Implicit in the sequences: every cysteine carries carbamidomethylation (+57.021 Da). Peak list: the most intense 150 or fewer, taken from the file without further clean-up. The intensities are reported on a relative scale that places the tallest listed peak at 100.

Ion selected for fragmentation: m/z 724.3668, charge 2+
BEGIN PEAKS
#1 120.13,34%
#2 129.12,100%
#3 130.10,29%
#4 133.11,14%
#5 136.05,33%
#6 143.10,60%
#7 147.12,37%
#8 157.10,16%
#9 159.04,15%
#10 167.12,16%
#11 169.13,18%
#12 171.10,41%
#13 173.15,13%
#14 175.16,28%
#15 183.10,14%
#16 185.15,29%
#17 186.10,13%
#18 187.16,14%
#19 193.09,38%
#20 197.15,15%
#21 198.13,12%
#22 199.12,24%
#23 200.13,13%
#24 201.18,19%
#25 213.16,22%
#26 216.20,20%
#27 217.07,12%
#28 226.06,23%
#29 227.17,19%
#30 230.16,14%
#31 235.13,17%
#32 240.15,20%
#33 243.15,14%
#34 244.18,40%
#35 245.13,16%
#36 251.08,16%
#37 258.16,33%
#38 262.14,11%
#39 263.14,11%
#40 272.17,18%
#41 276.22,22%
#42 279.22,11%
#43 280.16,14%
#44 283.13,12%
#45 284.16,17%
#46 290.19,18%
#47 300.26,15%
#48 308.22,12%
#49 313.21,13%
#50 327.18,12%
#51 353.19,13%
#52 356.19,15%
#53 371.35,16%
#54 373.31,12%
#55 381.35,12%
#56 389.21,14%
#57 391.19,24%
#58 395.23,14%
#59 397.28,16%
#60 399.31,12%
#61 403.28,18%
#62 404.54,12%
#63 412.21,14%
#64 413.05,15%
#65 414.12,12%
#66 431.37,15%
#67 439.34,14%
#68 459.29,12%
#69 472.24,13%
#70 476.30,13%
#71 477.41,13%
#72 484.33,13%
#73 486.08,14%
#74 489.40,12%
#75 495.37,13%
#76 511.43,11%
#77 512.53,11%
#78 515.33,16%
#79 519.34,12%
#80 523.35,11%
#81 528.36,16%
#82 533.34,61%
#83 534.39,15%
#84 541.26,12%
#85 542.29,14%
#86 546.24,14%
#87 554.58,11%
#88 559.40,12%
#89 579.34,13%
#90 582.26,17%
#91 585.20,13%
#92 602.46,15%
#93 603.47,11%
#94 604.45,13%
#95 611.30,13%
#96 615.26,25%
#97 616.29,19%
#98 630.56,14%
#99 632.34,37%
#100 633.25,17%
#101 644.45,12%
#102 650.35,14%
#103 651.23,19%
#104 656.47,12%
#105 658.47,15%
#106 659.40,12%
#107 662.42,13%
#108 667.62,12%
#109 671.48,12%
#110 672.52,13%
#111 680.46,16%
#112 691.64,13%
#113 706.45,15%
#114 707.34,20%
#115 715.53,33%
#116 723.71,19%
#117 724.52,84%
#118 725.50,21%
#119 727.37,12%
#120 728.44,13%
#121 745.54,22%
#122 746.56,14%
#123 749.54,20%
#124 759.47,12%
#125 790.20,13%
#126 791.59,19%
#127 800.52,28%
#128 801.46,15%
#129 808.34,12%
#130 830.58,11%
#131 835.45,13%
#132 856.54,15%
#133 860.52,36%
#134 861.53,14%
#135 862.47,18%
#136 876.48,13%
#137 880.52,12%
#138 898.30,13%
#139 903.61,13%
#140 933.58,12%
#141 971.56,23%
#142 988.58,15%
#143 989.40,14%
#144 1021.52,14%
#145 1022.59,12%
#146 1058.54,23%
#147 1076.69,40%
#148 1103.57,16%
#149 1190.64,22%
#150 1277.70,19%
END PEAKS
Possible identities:
- GLSSDQDLVGSIEK	0.99
Modifications: none | Calculated mass: 1446.7202 Da | Precursor error: -0.8 ppm | Intensity explained: 27% | Bonds covered: 12 of 13 | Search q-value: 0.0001 | Measured neutral mass: 1446.719 Da
Peak identities: y1 = 147.12; y2 = 276.22; y3 = 389.21; y4 = 476.30; y5 = 533.34; y6 = 632.34; y7 = 745.54; y8 = 860.52; y9 = 988.58; y10 = 1103.57; y11 = 1190.64; y12 = 1277.70; b2 = 171.10; b3 = 258.16; y1-H2O = 129.12; y4-NH3 = 459.29; y5-H2O = 515.33; y7-NH3 = 728.44; y9-NH3 = 971.56; b3-H2O = 240.15; b4-H2O = 327.18; a2 = 143.10; a3 = 230.16; precursor-H2O^2 = 715.53; y5 13C = 534.39; y6 13C = 633.25; y8 13C = 861.53

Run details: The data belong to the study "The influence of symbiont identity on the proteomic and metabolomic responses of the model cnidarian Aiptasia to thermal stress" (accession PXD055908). Source species: Exaiptasia diaphana. The sample: material: host tissue fraction (symbionts removed). Proteins were proteolysed with trypsin. Measured on Orbitrap Fusion Lumos (HCD). Fragment masses are of low resolution, good to about 0.5 m/z.